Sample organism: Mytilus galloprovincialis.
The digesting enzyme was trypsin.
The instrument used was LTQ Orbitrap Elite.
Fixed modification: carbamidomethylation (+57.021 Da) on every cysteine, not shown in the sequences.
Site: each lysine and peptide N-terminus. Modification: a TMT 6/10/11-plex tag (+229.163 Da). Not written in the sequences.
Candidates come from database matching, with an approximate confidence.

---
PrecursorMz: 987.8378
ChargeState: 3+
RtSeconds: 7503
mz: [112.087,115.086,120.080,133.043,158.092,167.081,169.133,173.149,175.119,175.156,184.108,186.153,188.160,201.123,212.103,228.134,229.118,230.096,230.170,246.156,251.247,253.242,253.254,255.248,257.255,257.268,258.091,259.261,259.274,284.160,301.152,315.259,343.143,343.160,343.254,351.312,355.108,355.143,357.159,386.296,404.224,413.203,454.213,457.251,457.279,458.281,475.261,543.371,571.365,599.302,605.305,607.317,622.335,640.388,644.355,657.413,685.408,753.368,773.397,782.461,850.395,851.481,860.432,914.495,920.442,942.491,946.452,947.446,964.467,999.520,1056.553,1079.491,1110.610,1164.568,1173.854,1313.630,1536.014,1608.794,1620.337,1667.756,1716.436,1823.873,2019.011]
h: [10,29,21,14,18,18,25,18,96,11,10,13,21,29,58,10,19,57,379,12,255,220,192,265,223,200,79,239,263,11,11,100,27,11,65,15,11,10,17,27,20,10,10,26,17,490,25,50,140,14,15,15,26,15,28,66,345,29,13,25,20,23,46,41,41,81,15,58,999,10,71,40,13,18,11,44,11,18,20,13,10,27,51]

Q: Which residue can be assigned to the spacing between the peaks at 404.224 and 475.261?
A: The gap equals 71.037 and corresponds to alanine (A), which has a residue mass of 71.037.

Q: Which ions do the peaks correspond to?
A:
112.087 imm. R-NH3
120.080 imm. F
133.043 imm. C(cam)
158.092 y1-NH3
175.119 y1
184.108 internal NP-CO
201.123 internal DI-CO
212.103 internal NP
228.134 internal IN
229.118 internal DI
230.096 internal PC-CO
230.170 cleaved tag
246.156 y2
258.091 internal PC
284.160 internal PVS
301.152 internal AGTA
315.259 a1
343.143 internal PNM
343.160 internal DIN
343.254 b1
355.143 internal PCP
357.159 internal CPV
404.224 y4
413.203 internal PVSE
454.213 internal PCPV
457.251 y5-H2O
458.281 b2
475.261 y5
543.371 a3
571.365 b3
605.305 y6-NH3
622.335 y6
644.355 internal GNKD
657.413 a4
685.408 b4
753.368 y7
782.461 b5
850.395 y8-NH3
914.495 a6
942.491 b6
946.452 y9-H2O
947.446 y9-NH3
964.467 y9
999.520 b14(2+)
1079.491 y10

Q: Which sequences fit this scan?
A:
#1 IDINPCPVSEGNKDPNMFAGTAR 0.99